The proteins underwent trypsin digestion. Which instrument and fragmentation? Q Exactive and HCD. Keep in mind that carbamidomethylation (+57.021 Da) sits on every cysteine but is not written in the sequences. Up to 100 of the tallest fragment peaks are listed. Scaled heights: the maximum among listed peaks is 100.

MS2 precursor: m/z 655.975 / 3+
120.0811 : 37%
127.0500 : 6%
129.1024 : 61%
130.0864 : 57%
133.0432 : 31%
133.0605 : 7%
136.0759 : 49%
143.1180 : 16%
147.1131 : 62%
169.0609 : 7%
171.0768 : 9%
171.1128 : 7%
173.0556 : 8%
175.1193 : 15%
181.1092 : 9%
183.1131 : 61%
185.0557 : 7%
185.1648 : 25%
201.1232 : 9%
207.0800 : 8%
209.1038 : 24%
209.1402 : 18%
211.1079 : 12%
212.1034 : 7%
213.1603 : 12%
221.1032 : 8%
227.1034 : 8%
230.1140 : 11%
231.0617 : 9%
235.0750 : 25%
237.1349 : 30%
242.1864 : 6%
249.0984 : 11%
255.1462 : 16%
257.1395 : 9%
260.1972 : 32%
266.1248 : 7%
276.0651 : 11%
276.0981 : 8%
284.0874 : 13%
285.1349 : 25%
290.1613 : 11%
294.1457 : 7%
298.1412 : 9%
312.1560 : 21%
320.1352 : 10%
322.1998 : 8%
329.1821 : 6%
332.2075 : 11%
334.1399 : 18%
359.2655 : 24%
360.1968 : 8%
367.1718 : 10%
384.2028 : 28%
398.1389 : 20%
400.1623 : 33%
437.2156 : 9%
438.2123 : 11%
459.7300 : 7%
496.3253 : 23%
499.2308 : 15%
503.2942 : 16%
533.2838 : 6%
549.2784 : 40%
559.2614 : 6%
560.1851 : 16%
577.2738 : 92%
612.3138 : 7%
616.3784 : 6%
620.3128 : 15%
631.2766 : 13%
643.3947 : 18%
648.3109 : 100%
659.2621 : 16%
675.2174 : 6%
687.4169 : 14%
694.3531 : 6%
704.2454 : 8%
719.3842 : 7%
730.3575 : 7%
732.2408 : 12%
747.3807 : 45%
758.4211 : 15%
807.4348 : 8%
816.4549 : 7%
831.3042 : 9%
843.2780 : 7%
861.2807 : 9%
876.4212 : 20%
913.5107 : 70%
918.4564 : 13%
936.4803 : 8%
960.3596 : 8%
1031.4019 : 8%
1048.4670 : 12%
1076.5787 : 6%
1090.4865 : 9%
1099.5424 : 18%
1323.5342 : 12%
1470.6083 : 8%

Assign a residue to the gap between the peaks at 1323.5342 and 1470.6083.
The match is phenylalanine (F): gap 147.0741, residue mass 147.0684.

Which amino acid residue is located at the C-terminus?
Lysine, written K.

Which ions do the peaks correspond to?
648.3109	b(6)
577.2738	b(5)
147.1131	y(1)
129.1024	y(1)-H2O
183.1131	a(2)
130.0864	y(1)-NH3
747.3807	b(7)
549.2784	a(5)
120.0811	imm(F)
400.1623	internal DFH
260.1972	y(2)
133.0432	imm(C(cam))
237.1349	internal HV
384.2028	internal FHV
185.1648	internal VL-CO
285.1349	internal FH
209.1038	internal HA
359.2655	y(3)
496.3253	y(4)
312.1560	b(3)
876.4212	b(8)
643.3947	y(5)
209.1402	internal HV-CO
143.1180	internal AV-CO
758.4211	y(6)
620.3128	a(6)
499.2308	internal DFHV
918.4564	y(7)
213.1603	internal VL
1048.4670	b(10)
211.1079	b(2)
1323.5342	b(12)
438.2123	internal TQHA
230.1140	internal TQ
276.0651	internal DC
367.1718	internal TQH
181.1092	internal HA-CO
257.1395	internal FH-CO
437.2156	internal HAVE
201.1232	internal VT
1470.6083	b(13)
322.1998	y(5) 2+
173.0556	internal GD
459.7300	y(7) 2+
730.3575	b(7)-NH3
212.1034	internal TQ-H2O
719.3842	a(7)
266.1248	internal QH
171.1128	internal AV
294.1457	b(3)-H2O
242.1864	y(2)-H2O
329.1821	internal VTQ
559.2614	b(5)-H2O

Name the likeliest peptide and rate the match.
[Gln->pyro-Glu]-QVTQHAVEGDCDFHVLK
Match confidence: 0.99